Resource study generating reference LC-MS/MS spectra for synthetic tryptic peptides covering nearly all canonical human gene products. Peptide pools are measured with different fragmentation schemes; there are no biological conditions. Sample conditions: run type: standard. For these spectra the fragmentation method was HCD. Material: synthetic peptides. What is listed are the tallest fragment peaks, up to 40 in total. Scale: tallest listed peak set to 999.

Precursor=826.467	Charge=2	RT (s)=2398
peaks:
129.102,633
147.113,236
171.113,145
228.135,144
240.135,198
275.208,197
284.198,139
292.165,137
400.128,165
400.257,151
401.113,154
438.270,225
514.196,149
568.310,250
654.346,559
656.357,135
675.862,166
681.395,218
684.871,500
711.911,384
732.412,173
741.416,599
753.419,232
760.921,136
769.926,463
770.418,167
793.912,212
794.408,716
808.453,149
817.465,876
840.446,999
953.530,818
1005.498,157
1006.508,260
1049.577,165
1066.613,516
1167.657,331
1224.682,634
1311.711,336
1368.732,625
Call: LGLGSGTLLSVSEYKK
Estimated probability: 99%
Competing matches: none
Mods: none
Theoretical neutral mass: 1650.9192 Da
Neutral mass: 1650.919 Da
Peak assignments:
mz,ion
129.10,y1-H2O
147.11,y1
171.11,b2
228.14,int GLG
275.21,y2
284.20,b3
292.17,int YK
438.27,y3
568.31,b7-H2O
654.35,y5
656.36,y12++
675.86,y13-H2O++
681.40,b8-H2O
684.87,y13++
732.41,y14-H2O++
741.42,y14++
753.42,y6
760.92,y15-H2O++
769.93,y15++
817.47,p-H2O++
840.45,y7
953.53,y8
1049.58,y9-NH3
1066.61,y9
1167.66,y10
1224.68,y11
1311.71,y12
1368.73,y13